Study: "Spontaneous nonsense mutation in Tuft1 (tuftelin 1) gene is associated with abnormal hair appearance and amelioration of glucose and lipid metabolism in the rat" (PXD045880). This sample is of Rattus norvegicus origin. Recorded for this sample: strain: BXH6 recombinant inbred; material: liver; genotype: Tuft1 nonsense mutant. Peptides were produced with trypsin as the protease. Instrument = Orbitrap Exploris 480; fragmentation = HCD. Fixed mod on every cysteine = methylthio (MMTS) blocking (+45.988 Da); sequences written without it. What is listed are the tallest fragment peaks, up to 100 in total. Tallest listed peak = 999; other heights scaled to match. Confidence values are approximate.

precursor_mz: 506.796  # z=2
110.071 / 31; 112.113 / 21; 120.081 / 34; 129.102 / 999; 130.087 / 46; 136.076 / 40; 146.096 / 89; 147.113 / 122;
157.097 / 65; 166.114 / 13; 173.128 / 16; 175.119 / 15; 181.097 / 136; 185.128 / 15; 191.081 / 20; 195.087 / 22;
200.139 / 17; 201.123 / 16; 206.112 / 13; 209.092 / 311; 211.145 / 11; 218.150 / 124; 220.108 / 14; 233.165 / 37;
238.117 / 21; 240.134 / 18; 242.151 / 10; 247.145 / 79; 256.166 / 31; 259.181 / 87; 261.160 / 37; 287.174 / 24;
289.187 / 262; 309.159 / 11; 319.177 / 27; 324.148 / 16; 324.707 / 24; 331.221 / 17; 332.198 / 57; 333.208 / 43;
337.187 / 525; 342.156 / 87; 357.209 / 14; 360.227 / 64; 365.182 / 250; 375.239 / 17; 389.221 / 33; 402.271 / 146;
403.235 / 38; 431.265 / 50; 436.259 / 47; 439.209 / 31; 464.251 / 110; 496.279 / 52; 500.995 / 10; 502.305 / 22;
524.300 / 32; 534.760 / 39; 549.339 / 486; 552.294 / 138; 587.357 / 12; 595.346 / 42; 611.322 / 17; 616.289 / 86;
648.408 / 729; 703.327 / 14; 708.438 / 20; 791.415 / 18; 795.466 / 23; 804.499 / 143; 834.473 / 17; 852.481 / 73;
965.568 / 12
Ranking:
1) (-17.03)-QPGVVFIAAK | high, 99%
PTMs: cyclisation to pyroglutamate on the N-terminus
Molecular formula: C49H77N11O12
Calculated mass: 1011.5753 Da
Backbone bonds with an ion: 7 of 9
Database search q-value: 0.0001
Protein match: Cathepsin D (Ctsd, P24268)
Organism: Rattus norvegicus
Measured neutral mass: 1011.577 Da
Annotated peaks: 129.10 = y1-H2O, 648.41 = y6, 337.19 = a4, 549.34 = y5, 209.09 = b2, 289.19 = y3, 365.18 = b4, 402.27 = y4, 804.50 = y8, 181.10 = a2, 218.15 = y2, 147.11 = y1, 464.25 = b5, 247.15 = internal-VF, 157.10 = internal-GV, 360.23 = internal-VFI, 332.20 = internal-FIA, 431.27 = internal-VFIA, 130.09 = y1-NH3, 403.24 = internal-GVVF, 233.17 = internal-FI-CO, 261.16 = internal-FI, 120.08 = imm(F), 256.17 = internal-GVV, 324.71 = y6^2, 238.12 = a3, 191.08 = b2-H2O, 611.32 = b6, 200.14 = y2-H2O, 201.12 = y2-NH3, 185.13 = internal-IA